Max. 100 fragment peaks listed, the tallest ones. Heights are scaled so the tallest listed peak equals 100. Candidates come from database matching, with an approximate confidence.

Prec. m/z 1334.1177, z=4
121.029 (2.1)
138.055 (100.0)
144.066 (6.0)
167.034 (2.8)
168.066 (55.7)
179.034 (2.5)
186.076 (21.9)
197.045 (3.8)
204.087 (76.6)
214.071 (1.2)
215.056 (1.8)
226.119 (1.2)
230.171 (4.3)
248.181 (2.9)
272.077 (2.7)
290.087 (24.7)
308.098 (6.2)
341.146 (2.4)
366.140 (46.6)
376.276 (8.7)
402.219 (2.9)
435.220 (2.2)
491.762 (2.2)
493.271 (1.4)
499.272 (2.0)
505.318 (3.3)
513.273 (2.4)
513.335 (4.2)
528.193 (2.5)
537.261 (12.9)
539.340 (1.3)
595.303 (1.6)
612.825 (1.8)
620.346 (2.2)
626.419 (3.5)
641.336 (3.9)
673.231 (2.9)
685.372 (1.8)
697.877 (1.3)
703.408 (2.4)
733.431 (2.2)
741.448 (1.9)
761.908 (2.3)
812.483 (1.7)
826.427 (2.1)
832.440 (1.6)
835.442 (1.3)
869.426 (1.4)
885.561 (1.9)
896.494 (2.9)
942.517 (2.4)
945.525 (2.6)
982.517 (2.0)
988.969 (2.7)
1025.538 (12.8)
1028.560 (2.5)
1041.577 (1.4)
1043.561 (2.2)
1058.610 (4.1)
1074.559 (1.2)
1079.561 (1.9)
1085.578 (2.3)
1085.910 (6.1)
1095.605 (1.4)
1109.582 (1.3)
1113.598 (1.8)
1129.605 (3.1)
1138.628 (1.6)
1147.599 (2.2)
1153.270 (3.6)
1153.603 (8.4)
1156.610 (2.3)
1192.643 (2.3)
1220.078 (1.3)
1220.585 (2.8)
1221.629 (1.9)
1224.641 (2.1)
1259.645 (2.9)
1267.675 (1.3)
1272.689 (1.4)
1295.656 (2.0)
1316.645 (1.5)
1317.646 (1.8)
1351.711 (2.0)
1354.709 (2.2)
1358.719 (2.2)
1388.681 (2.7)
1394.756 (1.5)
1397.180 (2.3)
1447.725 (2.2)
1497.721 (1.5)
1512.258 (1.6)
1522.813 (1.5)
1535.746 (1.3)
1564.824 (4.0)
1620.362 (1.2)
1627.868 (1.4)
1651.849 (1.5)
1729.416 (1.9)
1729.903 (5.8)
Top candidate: [+229.1629]-GDTHTQILEGLQFNLTQTSEADIHK[+229.1629] plus an N-glycan near 2077 Da; its composition is open, taking the precursor as the M+2 isotope peak (prob. 90%)
Marked peaks:
138.055  HexNAc fragment oxonium
204.087  HexNAc oxonium
168.066  HexNAc-2H2O oxonium
366.140  HexHexNAc oxonium
186.076  HexNAc-H2O oxonium
376.276  y1
1153.603  Y1^3+ isotope
1085.910  Y0^3+ isotope
144.066  HexNAc fragment oxonium
230.171  tag ion
513.335  y2
641.336  b10^2+
1153.270  Y1^3+
626.419  y3
1129.605  y8
402.219  b2
528.193  Hex2HexNAc oxonium
1028.560  y7
761.908  b12^2+
1085.578  Y0^3+
491.762  b7^2+
435.220  b6^2+
1358.719  y10
1224.641  b9
982.517  b7
741.448  y4
612.825  b9^2+
812.483  y5
1522.813  b12
1394.756  b11
869.426  b6
1627.868  Y0^2+
1095.605  b8
835.442  b13^2+
697.877  b11^2+

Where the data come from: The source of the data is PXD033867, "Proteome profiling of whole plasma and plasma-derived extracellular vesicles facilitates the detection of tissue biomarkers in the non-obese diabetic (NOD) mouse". The sample was obtained from Mus musculus. Sample details: strain: NOD; fraction: HiRIEF fraction 02. Proteolysis was carried out with trypsin. The measurements used Q Exactive HF as the mass spectrometer and HCD for fragmentation.